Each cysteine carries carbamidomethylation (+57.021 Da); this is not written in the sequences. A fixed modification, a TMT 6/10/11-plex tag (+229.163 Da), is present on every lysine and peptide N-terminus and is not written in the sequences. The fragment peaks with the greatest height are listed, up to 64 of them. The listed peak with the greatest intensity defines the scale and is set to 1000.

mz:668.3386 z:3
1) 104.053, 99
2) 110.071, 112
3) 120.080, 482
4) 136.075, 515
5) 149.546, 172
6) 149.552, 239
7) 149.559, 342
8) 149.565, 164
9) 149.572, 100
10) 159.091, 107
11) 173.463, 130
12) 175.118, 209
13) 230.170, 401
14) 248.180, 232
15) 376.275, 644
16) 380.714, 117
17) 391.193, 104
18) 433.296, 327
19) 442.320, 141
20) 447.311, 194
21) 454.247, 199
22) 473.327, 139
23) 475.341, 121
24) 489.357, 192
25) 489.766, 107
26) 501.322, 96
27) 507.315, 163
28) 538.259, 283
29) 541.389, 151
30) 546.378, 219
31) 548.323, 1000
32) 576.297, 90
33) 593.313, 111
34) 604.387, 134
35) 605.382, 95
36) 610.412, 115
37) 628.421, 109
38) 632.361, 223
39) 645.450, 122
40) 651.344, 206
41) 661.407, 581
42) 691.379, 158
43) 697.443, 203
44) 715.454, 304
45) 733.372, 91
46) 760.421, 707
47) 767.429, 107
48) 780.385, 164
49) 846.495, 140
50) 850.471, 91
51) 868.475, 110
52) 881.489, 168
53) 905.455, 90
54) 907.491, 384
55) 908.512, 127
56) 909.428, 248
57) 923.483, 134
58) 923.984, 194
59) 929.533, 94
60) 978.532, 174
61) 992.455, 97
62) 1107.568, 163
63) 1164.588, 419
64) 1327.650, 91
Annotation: 175.12: y1 +R | 391.19: y3 +SE | 538.26: y4 +F | 651.34: y5 +I | 780.39: y6 +E | 909.43: y7 +E | 442.32: b2 +VL | 541.39: b3 +V | 628.42: b4 +S | 715.45: b5 +S | 846.50: b6 +M | 610.41: b4-H2O | 697.44: b5-H2O | 929.53: b7-H2O | 104.05: immonium M | 120.08: immonium F | 230.17: cleaved tag
First choice: VLVSSMTM[+15.9949]EEIFSER (almost certain)
Matched intensity: 25%
Bond coverage: 11 of 14
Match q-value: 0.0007
Source protein: Band 7 domain-containing protein (CTHT_0019930, G0S372)
Taxon: Chaetomium thermophilum
Order not fixed by the main ion series: V1-L2, T7-M8, S13-E14

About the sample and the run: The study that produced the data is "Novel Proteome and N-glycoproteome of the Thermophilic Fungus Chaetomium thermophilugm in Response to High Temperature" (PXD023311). Organism of origin: Thermochaetoides thermophila. Conditions of this sample: strain: CGMCC 3.17990; material: mycelium; medium: CCM medium; time: 3 days growth; temperature: 30, 50 and 55 °C mixed in one TMT set; fraction: 5. Proteolysis: trypsin. Measured on Q Exactive Plus (HCD).